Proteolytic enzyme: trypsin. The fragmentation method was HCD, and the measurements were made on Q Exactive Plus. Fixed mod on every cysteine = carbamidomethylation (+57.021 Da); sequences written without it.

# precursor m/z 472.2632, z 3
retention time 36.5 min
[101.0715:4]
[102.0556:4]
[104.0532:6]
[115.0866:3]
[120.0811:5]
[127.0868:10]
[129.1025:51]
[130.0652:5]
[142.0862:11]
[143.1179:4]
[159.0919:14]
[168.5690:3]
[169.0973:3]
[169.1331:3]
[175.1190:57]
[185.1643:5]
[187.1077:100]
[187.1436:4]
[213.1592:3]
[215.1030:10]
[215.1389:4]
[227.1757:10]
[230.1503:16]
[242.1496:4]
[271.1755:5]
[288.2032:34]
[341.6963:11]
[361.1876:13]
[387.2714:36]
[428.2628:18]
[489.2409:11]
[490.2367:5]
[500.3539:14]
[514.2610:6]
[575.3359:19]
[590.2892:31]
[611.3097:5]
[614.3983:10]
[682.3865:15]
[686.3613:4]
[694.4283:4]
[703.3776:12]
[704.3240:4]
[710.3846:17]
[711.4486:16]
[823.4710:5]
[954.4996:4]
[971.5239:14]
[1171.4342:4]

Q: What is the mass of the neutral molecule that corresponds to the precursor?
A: The calculation (m/z − 1.00728) × 3 returns 1413.768 Da.

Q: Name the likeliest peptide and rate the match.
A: DVTKMEPNLVIR
Match confidence: 0.99

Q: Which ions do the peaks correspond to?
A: 175.12 [y1], 288.20 [y2], 387.27 [y3], 500.35 [y4], 614.40 [y5], 711.45 [y6], 971.52 [y8], 215.10 [b2], 704.32 [b6], 271.18 [y2-NH3], 694.43 [y6-NH3], 823.47 [y7-NH3], 954.50 [y8-NH3], 187.11 [a2], 185.16 [internal LV-CO], 213.16 [internal LV], 230.15 [internal TK], 361.19 [internal TKM], 490.24 [internal TKME], 102.06 [imm. E], 104.05 [imm. M]